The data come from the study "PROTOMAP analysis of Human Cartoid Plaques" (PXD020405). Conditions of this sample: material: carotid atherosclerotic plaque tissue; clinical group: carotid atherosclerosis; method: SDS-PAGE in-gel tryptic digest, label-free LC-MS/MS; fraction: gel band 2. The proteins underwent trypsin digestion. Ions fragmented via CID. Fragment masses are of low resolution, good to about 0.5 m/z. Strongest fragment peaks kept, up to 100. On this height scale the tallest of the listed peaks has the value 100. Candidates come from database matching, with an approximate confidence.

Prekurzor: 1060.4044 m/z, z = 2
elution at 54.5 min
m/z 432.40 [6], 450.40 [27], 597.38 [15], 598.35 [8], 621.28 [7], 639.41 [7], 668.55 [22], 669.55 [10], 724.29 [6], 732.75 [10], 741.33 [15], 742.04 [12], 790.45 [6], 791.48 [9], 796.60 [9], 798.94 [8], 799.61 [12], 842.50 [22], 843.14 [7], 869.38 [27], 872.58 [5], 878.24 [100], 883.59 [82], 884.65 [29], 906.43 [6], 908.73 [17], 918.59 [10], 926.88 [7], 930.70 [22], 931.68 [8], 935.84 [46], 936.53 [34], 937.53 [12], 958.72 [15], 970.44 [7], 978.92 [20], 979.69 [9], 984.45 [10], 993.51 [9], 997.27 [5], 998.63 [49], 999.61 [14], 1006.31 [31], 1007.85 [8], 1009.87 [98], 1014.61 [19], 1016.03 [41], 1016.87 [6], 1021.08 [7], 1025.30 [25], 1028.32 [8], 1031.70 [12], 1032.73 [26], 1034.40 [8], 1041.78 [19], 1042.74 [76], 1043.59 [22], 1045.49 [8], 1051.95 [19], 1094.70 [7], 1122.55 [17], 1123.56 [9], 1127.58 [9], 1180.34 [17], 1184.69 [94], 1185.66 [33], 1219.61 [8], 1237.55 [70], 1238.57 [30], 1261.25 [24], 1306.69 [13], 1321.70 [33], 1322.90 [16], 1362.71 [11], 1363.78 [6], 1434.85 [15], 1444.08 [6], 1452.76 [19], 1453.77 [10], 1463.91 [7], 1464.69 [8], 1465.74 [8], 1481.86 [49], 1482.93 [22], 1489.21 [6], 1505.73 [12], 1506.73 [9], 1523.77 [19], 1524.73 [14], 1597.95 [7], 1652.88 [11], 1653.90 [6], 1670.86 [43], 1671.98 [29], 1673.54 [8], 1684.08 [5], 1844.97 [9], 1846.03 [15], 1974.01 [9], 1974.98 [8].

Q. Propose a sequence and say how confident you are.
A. YSDASDC(cam)HGEDSQAFC(pam)EK [probable]

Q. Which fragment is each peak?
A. 432.40 (y3-18) | 450.40 (y3) | 597.38 (y4) | 598.35 (y4 M+1) | 621.28 (b6-18) | 639.41 (b6) | 668.55 (y5) | 669.55 (y5 M+1) | 796.60 (y6) | 798.94 (y13(2+)) | 842.50 (y14(2+)) | 878.24 (y15(2+)) | 883.59 (y7) | 884.65 (y7 M+1) | 918.59 (b8-18) | 935.84 (y16(2+)) | 936.53 (b8) | 937.53 (b8 M+1) | 993.51 (b9) | 998.63 (y8) | 999.61 (y8 M+1) | 1122.55 (b10) | 1123.56 (b10 M+1) | 1127.58 (y9) | 1184.69 (y10) | 1185.66 (y10 M+1) | 1219.61 (b11-18) | 1237.55 (b11) | 1238.57 (b11 M+1) | 1306.69 (b12-18) | 1321.70 (y11) | 1452.76 (b13) | 1453.77 (b13 M+1) | 1464.69 (y12-17) | 1465.74 (y12-17 M+1) | 1481.86 (y12) | 1482.93 (y12 M+1) | 1505.73 (b14-18) | 1523.77 (b14) | 1524.73 (b14 M+1) | 1670.86 (b15) | 1671.98 (b15 M+1) | 1844.97 (b16) | 1974.01 (b17) | 1974.98 (b17 M+1)

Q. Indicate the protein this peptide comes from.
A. Alpha-2-macroglobulin (A2M, P01023), residues 272 to 289.